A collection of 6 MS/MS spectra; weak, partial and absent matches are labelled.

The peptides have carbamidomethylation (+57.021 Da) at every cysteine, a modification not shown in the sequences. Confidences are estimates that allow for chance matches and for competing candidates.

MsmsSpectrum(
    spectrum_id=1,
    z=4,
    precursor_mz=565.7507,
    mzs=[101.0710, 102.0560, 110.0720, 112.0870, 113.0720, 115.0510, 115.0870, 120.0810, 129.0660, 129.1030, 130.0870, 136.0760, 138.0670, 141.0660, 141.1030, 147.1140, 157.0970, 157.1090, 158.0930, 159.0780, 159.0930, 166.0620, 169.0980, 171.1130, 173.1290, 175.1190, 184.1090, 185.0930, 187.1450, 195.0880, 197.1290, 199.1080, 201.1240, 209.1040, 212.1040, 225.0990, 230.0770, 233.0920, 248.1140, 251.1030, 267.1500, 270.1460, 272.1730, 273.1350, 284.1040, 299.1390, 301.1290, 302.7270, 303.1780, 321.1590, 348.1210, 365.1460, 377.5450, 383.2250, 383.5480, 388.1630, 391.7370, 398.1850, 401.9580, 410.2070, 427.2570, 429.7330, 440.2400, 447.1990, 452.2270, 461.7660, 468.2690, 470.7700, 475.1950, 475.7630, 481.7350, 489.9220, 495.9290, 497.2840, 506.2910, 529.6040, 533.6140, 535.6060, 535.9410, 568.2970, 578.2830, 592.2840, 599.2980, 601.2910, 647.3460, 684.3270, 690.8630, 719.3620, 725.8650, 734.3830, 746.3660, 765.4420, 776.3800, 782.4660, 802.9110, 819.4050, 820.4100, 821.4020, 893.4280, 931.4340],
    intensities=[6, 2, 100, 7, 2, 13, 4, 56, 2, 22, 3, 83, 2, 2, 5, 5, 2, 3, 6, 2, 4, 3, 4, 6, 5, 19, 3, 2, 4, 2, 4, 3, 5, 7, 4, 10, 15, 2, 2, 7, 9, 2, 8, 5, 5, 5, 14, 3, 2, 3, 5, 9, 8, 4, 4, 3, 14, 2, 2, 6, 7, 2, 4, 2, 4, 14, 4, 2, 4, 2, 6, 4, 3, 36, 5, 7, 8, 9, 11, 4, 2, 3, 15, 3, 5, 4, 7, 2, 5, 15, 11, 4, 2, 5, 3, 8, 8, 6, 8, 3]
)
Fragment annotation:
H immonium: 110.0720
R-NH3 immonium: 112.0870
b2: 115.0510
Y immonium: 136.0760
int AP-CO: 141.1030
int PS-CO: 157.0970
y1-H2O: 157.1090
y1-NH3: 158.0930
int AP: 169.0980
int LG: 171.1130
int SL-CO: 173.1290
y1: 175.1190
int PS: 185.0930
int SL: 201.1240
int HA: 209.1040
int HS: 225.0990
b3: 230.0770
int SY-H2O: 233.0920
int SY: 251.1030
y2: 272.1730
int YH-CO: 273.1350
int YH: 301.1290
y7-NH3++: 383.2250
int YHS: 388.1630
y7++: 391.7370
y11+++: 410.2070
y8++: 427.2570
y9-H3PO4++: 461.7660
y4-NH3: 468.2690
int YHSS: 475.1950
y10-H3PO4++: 497.2840
y12-H3PO4++: 647.3460
y13-H3PO4++: 690.8630
y14-H3PO4++: 734.3830
y7-NH3: 765.4420
y7: 782.4660
y15-H3PO4++: 802.9110
Candidate: GGDYYHSSYHAS[Phospho]APSLGRPR isolated at M+2
ID confidence: 0.90
Other contenders: GGDYYHSS[Phospho]YHASAPSLGRPR isolated at M+2, 0.05
The doubt is over which residue is modified.

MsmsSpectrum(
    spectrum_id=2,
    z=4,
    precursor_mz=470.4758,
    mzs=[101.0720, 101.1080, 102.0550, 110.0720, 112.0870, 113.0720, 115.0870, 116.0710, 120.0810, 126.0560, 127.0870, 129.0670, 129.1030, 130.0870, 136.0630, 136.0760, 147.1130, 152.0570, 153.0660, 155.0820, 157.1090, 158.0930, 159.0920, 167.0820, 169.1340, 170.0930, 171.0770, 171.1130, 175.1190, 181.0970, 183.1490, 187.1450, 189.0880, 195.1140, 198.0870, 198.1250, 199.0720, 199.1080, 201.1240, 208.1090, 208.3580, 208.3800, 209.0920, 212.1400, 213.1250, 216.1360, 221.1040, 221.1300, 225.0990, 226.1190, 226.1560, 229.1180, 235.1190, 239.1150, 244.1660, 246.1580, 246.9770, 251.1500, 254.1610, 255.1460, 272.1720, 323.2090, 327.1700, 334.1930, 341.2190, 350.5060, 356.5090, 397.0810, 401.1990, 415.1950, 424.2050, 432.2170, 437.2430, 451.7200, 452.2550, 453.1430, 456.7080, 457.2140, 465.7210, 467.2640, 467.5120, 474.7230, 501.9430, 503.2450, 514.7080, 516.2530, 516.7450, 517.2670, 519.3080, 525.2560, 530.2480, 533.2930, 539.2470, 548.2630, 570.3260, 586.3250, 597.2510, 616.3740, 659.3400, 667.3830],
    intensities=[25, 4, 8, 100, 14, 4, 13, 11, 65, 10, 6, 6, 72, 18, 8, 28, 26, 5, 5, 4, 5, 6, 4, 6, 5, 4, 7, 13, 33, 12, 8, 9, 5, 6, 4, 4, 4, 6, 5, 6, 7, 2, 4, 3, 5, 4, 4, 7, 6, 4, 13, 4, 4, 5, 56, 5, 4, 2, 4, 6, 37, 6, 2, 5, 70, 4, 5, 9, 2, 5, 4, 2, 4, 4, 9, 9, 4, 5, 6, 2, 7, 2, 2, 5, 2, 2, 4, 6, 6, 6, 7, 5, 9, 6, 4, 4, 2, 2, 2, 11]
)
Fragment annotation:
a1: 101.0720
K immonium: 101.1080
H immonium: 110.0720
F immonium: 120.0810
y1-H2O: 129.1030
y1-NH3: 130.0870
Y immonium: 136.0760
y1: 147.1130
int ST-H2O: 171.0770
y3++: 171.1130
int PT-H2O: 181.0970
int ST: 189.0880
int PP: 195.1140
b2-H2O: 198.0870
int QP-CO: 198.1250
b2-NH3: 199.0720
int PT: 199.1080
int TH-H2O: 221.1040
int QP: 226.1190
y2-H2O: 226.1560
int TH: 239.1150
y2: 244.1660
y3-H2O: 323.2090
y6++: 334.1930
y3: 341.2190
y4-NH3: 452.2550
parent-NH3++++: 465.7210
y5: 570.3260
y6: 667.3830
Candidate: QSTHKY[Phospho]HTFPTQPPK isolated at M+2
ID confidence: 0.45
Other contenders: QST[Phospho]HKYHTFPTQPPK isolated at M+2, 0.15; QSTHKYHT[Phospho]FPTQPPK isolated at M+2, 0.15; QS[Phospho]THKYHTFPTQPPK isolated at M+2, 0.10
The doubt is over which residue is modified.

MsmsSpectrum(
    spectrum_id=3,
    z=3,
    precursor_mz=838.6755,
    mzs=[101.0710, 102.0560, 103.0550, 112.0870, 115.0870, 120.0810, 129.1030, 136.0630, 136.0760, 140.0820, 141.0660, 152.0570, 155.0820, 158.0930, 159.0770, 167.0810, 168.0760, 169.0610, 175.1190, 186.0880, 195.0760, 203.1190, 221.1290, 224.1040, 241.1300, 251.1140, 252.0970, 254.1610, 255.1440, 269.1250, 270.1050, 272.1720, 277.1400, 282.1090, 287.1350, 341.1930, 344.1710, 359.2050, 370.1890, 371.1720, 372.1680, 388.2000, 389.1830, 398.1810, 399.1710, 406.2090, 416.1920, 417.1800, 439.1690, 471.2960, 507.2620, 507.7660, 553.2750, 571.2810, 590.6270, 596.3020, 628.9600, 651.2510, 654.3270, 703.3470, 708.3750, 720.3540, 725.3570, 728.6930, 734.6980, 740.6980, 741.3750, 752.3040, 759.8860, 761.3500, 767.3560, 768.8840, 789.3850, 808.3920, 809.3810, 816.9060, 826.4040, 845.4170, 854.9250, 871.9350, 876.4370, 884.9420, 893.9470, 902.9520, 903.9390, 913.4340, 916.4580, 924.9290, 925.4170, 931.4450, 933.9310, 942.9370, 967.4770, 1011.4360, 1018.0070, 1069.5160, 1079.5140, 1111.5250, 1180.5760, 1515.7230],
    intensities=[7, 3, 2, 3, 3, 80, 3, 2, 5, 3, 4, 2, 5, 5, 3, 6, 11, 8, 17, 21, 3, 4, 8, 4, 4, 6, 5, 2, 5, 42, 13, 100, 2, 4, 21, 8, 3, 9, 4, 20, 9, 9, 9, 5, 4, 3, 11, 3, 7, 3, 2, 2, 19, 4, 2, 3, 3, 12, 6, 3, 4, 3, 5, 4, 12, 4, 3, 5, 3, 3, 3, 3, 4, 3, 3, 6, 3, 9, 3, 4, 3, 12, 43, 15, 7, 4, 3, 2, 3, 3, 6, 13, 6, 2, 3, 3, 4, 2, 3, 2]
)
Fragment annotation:
a1: 101.0710
R-NH3 immonium: 112.0870
F immonium: 120.0810
int GT-H2O: 141.0660
int PG: 155.0820
a2: 158.0930
int GT: 159.0770
b2-H2O: 168.0760
b2-NH3: 169.0610
y1: 175.1190
b2: 186.0880
y2-H2O: 254.1610
y2-NH3: 255.1440
b3-H2O: 269.1250
y2: 272.1720
y5-H3PO4++: 277.1400
b3: 287.1350
y3-H3PO4: 341.1930
b4-H2O: 416.1920
b4-NH3: 417.1800
y3: 439.1690
y5-H3PO4: 553.2750
y5: 651.2510
y6-H3PO4: 654.3270
y7-H3PO4: 725.3570
y6: 752.3040
y8-H3PO4: 826.4040
y9-H3PO4: 913.4340
Candidate: QGTFPGNLSRT[Phospho]PS[Phospho]STATPDS[Phospho]PR
ID confidence: 0.45
Other contenders: QGTFPGNLS[Phospho]RT[Phospho]PSSTATPDS[Phospho]PR, 0.15; QGTFPGNLS[Phospho]RTPS[Phospho]STATPDS[Phospho]PR, 0.10; QGTFPGNLSRT[Phospho]PSS[Phospho]TATPDS[Phospho]PR, 0.10
The doubt is over which residue is modified.

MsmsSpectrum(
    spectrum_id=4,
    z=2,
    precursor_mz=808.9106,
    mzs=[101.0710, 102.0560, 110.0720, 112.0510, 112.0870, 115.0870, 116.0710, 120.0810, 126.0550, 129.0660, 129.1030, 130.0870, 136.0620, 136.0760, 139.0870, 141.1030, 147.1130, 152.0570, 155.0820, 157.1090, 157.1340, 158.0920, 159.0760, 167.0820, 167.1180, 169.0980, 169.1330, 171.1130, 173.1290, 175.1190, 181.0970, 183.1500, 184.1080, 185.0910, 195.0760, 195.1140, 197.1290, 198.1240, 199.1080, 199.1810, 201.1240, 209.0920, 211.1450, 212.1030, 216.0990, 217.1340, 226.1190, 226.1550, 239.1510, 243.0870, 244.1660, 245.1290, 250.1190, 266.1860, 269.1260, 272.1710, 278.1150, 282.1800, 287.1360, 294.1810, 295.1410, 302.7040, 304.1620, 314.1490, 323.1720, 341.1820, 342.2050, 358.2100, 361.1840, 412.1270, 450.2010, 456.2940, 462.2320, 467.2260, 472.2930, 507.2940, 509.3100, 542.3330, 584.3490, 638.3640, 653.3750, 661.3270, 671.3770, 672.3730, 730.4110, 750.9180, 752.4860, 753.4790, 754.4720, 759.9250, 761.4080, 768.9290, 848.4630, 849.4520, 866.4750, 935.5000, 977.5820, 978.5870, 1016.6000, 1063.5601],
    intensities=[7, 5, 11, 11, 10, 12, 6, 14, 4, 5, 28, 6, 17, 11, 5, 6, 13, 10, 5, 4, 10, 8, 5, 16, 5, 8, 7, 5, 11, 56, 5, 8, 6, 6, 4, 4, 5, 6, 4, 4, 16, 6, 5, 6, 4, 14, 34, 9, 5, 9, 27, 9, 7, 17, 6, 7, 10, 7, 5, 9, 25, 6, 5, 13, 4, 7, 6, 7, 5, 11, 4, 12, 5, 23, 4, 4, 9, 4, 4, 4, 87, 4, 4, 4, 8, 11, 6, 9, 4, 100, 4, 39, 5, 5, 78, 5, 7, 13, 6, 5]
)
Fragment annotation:
Q immonium: 101.0710
E immonium: 102.0560
R-NH3 immonium: 112.0870
y1-H2O: 157.1090
y1-NH3: 158.0920
a2: 173.1290
y1: 175.1190
b2: 201.1240
b3-H2O: 282.1800
y2-NH3: 287.1360
y2: 304.1620
y3: 361.1840
b4: 456.2940
y4: 462.2320
b5: 584.3490
b6-H3PO4: 653.3750
y6: 672.3730
parent-H3PO4++: 759.9250
y8-H2O: 848.4630
y8-NH3: 849.4520
y8: 866.4750
y9-H3PO4: 935.5000
y10-H3PO4: 1063.5601
Candidate: SIVRQS[Phospho]PPPITGER
ID confidence: 0.99

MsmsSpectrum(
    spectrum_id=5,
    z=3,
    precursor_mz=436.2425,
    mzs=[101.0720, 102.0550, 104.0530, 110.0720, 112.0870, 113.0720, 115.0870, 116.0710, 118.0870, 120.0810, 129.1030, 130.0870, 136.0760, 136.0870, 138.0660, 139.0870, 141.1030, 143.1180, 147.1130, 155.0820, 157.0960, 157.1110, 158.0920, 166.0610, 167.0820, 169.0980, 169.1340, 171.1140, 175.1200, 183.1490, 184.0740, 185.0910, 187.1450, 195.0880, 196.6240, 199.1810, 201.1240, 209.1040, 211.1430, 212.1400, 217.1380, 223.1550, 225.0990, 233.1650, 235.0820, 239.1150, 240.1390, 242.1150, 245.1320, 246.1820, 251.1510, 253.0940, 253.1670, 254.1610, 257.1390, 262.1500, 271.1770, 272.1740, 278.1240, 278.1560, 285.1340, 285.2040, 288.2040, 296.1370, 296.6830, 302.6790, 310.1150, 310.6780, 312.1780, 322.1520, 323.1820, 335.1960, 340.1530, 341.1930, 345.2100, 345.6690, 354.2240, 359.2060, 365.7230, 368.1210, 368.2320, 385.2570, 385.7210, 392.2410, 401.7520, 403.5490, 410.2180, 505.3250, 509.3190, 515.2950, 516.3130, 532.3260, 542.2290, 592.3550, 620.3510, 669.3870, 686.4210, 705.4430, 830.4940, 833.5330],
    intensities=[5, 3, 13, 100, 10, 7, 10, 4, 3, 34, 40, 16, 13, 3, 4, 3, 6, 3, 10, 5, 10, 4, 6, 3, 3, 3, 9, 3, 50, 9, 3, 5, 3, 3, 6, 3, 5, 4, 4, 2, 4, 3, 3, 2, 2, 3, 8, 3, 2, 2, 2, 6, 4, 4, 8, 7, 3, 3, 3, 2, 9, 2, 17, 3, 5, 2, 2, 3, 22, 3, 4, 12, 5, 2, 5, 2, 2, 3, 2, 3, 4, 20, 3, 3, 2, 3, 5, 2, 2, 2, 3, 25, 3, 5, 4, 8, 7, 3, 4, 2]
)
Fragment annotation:
E immonium: 102.0550
H immonium: 110.0720
R-NH3 immonium: 112.0870
y1-NH3: 158.0920
y1: 175.1200
b2: 201.1240
b5++: 262.1500
y2-NH3: 271.1770
y2: 288.2040
y5++: 323.1820
y4: 516.3130
Candidate: TVHGKHELDLR isolated at M+2
ID confidence: 0.95

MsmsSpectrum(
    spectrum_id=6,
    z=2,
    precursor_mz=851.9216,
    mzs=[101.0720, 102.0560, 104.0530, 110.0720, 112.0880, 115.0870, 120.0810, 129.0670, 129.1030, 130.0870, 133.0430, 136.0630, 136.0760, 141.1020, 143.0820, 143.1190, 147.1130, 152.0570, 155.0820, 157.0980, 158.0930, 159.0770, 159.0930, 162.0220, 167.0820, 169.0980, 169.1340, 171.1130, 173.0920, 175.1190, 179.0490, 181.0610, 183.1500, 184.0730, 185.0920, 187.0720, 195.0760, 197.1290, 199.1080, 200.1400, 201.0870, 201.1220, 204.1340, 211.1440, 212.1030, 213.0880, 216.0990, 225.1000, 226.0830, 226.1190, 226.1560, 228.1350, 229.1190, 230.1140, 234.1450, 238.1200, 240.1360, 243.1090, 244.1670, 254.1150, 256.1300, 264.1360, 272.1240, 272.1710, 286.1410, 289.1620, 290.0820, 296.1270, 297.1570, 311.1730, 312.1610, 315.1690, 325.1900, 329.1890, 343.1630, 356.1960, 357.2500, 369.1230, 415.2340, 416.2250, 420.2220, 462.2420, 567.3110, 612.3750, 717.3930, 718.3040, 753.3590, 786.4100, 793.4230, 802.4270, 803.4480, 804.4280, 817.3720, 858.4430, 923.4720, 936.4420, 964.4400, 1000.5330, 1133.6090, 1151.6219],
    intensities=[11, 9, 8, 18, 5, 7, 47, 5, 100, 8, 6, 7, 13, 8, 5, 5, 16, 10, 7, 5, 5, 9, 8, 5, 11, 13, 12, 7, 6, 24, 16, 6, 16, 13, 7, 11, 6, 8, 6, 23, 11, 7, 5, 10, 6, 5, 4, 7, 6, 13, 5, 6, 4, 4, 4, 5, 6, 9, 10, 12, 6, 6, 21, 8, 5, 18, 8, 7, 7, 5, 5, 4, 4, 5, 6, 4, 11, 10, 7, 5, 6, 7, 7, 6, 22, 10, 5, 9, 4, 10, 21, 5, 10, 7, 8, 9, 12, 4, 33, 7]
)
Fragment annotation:
a1: 102.0560
H immonium: 110.0720
R-NH3 immonium: 112.0880
y1-NH3: 158.0930
a2: 173.0920
y1: 175.1190
b2: 201.0870
b3-H2O: 254.1150
b3: 272.1240
a4: 315.1690
b4: 343.1630
y4: 420.2220
y9-H3PO4++: 462.2420
y11-H3PO4++: 567.3110
y7: 717.3930
y8-H3PO4: 786.4100
parent-H3PO4++: 802.4270
y9-H3PO4: 923.4720
y11-H3PO4: 1133.6090
Candidate: EAAAKPLHS[Phospho]PSLSASR isolated at M+1
ID confidence: 0.95

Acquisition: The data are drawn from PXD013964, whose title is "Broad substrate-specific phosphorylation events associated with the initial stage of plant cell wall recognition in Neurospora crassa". Origin (species): Neurospora crassa. Digest: trypsin. Source instrument: Q Exactive.